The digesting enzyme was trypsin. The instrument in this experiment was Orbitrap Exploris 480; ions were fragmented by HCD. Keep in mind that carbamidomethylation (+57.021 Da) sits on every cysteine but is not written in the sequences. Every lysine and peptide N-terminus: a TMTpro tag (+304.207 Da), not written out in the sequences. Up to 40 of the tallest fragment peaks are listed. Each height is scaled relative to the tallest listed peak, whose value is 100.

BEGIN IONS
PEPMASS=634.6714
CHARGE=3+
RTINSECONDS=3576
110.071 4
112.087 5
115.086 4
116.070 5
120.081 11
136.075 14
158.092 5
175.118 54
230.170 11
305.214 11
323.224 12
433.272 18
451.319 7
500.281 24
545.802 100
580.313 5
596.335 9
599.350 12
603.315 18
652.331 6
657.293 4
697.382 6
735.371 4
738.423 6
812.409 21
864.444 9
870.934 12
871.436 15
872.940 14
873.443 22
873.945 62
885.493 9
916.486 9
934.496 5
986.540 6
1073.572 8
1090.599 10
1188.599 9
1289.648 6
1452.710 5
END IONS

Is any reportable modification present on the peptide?
No, none to report.

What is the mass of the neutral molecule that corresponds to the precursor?
Applying (m/z − 1.00728) × 3 yields 1900.992 Da.

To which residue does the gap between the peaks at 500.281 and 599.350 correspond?
The two peaks differ by 99.069; this matches valine (V), residue mass 99.068.

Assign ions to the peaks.
175.118 = y1, 500.281 = y4, 599.350 = y5, 1090.599 = y9, 545.802 = y9 2+, 603.315 = y10 2+, 735.371 = y12 2+, 433.272 = b1, 596.335 = b2, 697.382 = b3, 812.409 = b4, 652.331 = b8 2+, 864.444 = b12 2+, 158.092 = y1-NH3, 738.423 = y6-NH3, 885.493 = y7-NH3, 986.540 = y8-NH3, 1073.572 = y9-NH3, 1188.599 = y10-NH3, 1289.648 = y11-NH3, 1452.710 = y12-NH3, 112.087 = Imm-R-NH3, 120.081 = Imm-F, 136.075 = Imm-Y, 305.214 = intact tag

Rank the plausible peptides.
QYTDSTFRVPVER (99%)

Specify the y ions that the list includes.
y1, y4, y5, y9, y10 and y12.

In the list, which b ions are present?
b1, b2, b3, b4, b8 and b12.